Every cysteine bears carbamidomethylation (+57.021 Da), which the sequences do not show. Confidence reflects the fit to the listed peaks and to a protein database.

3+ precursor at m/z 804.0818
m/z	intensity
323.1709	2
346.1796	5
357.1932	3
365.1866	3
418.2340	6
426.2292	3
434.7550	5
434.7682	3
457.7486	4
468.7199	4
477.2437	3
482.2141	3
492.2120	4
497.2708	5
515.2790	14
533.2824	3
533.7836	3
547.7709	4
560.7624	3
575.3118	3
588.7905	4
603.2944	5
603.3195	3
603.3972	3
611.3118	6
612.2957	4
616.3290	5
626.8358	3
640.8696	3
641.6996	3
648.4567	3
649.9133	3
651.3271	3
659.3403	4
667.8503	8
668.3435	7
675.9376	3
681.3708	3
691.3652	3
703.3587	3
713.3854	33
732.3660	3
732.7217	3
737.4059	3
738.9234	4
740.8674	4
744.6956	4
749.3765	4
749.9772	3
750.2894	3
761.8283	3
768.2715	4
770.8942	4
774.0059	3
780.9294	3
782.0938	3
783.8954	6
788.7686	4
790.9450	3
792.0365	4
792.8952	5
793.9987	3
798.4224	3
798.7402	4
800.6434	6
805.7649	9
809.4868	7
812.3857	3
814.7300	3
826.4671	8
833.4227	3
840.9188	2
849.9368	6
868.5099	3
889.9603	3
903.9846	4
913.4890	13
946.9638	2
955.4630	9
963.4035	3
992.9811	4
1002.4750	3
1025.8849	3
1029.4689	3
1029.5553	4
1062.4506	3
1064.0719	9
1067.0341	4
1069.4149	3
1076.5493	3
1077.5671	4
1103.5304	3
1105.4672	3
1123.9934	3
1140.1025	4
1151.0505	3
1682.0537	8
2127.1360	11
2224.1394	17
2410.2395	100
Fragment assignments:
- y4, 418.2340
- y5 +P, 515.2790
- y6 +T, 616.3290
- y7 +P, 713.3854
- y7^2, 357.1932
- y8 +L, 826.4671
- y9 +S, 913.4890
- y10 +Y, 1076.5493
- y19, 2127.1360
- y19^2, 1064.0719
- y20 +P, 2224.1394
- b10^2, 611.3118
- b11^2 +L, 667.8503
- b12^2 +Y, 749.3765
- b13^2 +S, 792.8952
- b8-17^2, 482.2141
- b11-17^2, 659.3403
- b12-17^2, 740.8674
- b13-18^2, 783.8954
- b14-17^2, 840.9188
- precursor-17^3, 798.4224
- precursor, 2410.2395
Candidate sequences:
1) WPAERPDQIQLYSLPTPN(deam)GVK: 40%
Neutral mass: 2409.224 Da

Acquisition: Organism: Caulobacter vibrioides NA1000. Proteolytic enzyme: trypsin. Measurements were performed with timsTOF Pro as the instrument.